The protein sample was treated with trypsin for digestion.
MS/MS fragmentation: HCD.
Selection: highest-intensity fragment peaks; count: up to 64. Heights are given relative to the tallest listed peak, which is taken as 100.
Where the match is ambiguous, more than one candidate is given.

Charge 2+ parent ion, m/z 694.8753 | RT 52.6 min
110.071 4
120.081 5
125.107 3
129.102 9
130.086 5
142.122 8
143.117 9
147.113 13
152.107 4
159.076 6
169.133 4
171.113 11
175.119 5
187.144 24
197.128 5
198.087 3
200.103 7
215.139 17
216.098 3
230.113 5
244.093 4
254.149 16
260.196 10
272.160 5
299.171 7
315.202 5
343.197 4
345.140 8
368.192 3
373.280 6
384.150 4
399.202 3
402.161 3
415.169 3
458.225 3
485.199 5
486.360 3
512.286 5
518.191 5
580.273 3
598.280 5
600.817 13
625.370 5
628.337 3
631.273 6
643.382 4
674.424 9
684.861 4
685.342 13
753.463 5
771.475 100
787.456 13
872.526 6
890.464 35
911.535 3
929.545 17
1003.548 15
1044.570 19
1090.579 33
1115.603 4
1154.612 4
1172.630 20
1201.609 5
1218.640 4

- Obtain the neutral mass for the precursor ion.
  It comes to 1387.736 Da, via (m/z − 1.00728) × 2.

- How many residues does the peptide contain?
  A total of 13 residues.

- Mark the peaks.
  147.11 -> y1 +K, 260.20 -> y2 +I, 373.28 -> y3 +I, 486.36 -> y4 +L, 787.46 -> y7 +GED, 890.46 -> y8 +C, 1003.55 -> y9 +L, 1090.58 -> y10 +S, 1218.64 -> y11 +Q, 171.11 -> b2 +VA, 299.17 -> b3 +Q, 129.10 -> y1-H2O, 130.09 -> y1-NH3, 1201.61 -> y11-NH3, 600.82 -> y11-H2O^2, 368.19 -> b4-H2O, 143.12 -> a2

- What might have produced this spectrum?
  VAQSLCGEDLIIK, 0.99

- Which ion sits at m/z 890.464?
  m/z 890.464 is labelled y8, which refers to the last 8 residues (CGEDLIIK), charge 1+.